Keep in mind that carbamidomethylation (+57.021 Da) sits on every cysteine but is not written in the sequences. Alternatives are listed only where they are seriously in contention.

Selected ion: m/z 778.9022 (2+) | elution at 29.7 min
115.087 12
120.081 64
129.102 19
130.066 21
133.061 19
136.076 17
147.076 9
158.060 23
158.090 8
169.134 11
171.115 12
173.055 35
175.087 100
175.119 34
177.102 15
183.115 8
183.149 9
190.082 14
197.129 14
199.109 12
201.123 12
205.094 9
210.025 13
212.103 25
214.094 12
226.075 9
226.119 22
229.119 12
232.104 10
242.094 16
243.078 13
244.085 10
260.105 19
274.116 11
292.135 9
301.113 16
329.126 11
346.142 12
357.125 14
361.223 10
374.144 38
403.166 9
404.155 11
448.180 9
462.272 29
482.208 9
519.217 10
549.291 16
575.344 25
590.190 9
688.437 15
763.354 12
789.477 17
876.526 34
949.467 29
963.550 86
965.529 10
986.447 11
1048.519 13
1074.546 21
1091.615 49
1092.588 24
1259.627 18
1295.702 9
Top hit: SSSGFQSSTLLTSVR
Chance of being right: 99%
Alternatives: -
Modified residues: none | Molecular formula: C65H109N19O25 | Mass error: +3.6 ppm | Intensity explained: 34% | Cleavages seen: 10 of 14 | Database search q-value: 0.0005 | Organism: Mus musculus
Annotation: 175.12 (y1), 361.22 (y3), 462.27 (y4), 575.34 (y5), 688.44 (y6), 789.48 (y7), 876.53 (y8), 963.55 (y9), 1091.62 (y10), 1295.70 (y12), 158.09 (y1-NH3), 301.11 (b4-H2O), 448.18 (b5-H2O), 147.08 (a2), 120.08 (immonium F)

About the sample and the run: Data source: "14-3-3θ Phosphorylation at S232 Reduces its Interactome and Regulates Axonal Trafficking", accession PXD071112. Sample organism: Mus musculus. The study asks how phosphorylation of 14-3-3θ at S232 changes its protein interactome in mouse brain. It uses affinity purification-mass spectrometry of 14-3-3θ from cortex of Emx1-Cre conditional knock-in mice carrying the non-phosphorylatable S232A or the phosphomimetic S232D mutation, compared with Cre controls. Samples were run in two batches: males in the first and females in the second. Conditions of this sample: material: cerebral cortex; genotype: 14-3-3θ S232A knock-in; sex: male; time: 3 months of age; extract: anti-14-3-3θ immunoprecipitation. Digest: trypsin. Measured on LTQ Orbitrap Velos (HCD).